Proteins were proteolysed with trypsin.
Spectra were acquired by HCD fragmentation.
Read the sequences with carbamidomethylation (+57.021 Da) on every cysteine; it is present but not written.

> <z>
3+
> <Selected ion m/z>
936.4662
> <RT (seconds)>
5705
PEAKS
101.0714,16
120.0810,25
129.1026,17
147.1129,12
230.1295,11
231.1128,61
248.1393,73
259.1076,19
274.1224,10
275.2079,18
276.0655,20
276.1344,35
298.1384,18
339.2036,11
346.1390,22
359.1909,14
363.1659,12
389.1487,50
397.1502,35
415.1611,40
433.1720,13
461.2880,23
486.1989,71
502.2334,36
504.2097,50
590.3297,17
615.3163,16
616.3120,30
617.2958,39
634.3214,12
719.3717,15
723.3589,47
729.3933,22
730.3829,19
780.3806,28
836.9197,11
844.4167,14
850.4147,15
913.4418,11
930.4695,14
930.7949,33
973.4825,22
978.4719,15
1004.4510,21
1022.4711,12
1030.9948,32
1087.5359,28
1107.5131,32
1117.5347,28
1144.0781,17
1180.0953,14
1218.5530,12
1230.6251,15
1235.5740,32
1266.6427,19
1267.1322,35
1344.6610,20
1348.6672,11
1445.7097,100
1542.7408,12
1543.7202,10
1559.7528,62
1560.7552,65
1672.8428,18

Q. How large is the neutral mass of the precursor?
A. Applying (m/z − 1.00728) × 3 yields 2806.377 Da.

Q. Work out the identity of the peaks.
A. 101.07 a1 | 120.08 immonium F | 129.10 y1-H2O | 147.11 y1 | 248.14 a2 | 259.11 b2-NH3 | 274.12 internal CL | 275.21 y2 | 276.07 internal DC | 276.13 b2 | 339.20 internal PLQ | 346.14 b3-NH3 | 359.19 internal SSAL | 363.17 b3 | 389.15 internal IDC | 433.17 b4-NH3 | 461.29 y3 | 502.23 internal LIDC | 504.21 b5-NH3 | 590.33 y4 | 616.31 b6-H2O | 617.30 b6-NH3 | 634.32 b6 | 719.37 y5 | 723.36 y11^2+ | 729.39 b7-H2O | 730.38 b7-NH3 | 780.38 y12^2+ | 836.92 y13^2+ | 844.42 b8-H2O | 850.41 y6 | 930.79 precursor-NH3^3+ | 973.48 y15^2+ | 978.47 y7 | 1004.45 b9-H2O | 1022.47 b9 | 1030.99 y16^2+ | 1087.54 y17^2+ | 1107.51 y8 | 1117.53 b10-H2O | 1144.08 y18^2+ | 1218.55 y9-NH3 | 1230.63 b11-H2O | 1235.57 y9 | 1344.66 b12-H2O | 1348.67 y10 | 1445.71 y11 | 1542.74 y12-NH3 | 1559.75 y12 | 1560.76 y12 M+1 | 1672.84 y13

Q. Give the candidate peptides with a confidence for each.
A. QFSSALIDCLINPLQEQMEEWKK, firm, 99%

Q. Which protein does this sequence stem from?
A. Protein MTSS 1 (MTSS1, O43312), residues 95 to 117.

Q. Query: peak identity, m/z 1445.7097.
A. The ion observed at m/z 1445.7097 is y11. It represents the last 11 residues (PLQEQMEEWKK), charge 1+.

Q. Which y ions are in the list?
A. y1, y2, y3, y4, y5, y6, y7, y8, y9, y10, y11, y12, y13, y15, y16, y17 and y18.

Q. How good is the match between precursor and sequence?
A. m/z calculated: 936.4629. Resulting error: +3.5 ppm.